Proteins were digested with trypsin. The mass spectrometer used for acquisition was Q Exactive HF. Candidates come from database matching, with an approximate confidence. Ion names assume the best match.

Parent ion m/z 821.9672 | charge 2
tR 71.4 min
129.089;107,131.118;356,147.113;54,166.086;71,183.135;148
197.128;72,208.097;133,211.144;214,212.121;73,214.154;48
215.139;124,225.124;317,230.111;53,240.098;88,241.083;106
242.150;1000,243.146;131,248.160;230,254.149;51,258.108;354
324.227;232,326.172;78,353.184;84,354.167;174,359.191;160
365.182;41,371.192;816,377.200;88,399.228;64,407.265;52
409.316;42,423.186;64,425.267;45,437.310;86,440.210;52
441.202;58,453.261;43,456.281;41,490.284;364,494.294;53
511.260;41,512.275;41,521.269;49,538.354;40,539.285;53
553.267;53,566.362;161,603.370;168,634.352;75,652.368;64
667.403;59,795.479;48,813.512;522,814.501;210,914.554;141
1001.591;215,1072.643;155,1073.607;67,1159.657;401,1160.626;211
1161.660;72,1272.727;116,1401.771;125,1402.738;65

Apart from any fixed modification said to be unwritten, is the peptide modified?
No modifications to list.

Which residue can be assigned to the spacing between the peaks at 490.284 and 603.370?
Peak-to-peak difference 113.086; matches leucine or isoleucine (L/I), residue mass 113.084.

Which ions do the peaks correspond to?
b2 at 242.150, b3 at 371.192, y7 at 813.512, y11 at 1159.657, y4 at 490.284, int(QE) at 258.108, b2-NH3 at 225.124, int(PLI) at 324.227, y2 at 248.160, y9 at 1001.591, int(PL) at 211.144, b3-NH3 at 354.167, y5 at 603.370, y3-H2O at 359.191, y10 at 1072.643, y8 at 914.554, y13 at 1401.771, y12 at 1272.727, y3 at 377.200, int(QE-H2O) at 240.098, int(PLIL) at 437.310, b3-H2O at 353.184, int(PLILET) at 667.403, y1 at 147.113, int(QE-CO) at 230.111, y7++ at 407.265, a2 at 214.154

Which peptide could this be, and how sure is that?
  IQEISASTPLILETK | 0.99

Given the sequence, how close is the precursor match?
Referenced to the computed m/z of 821.9667, the error is +0.6 ppm.

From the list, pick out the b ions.
b2 and b3.

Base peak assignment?
The peak at m/z 242.150 belongs to b2, i.e. the first 2 residues (IQ), charge 1+.

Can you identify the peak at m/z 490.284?
The peak at m/z 490.284 belongs to y4, i.e. the last 4 residues (LETK), charge 1+.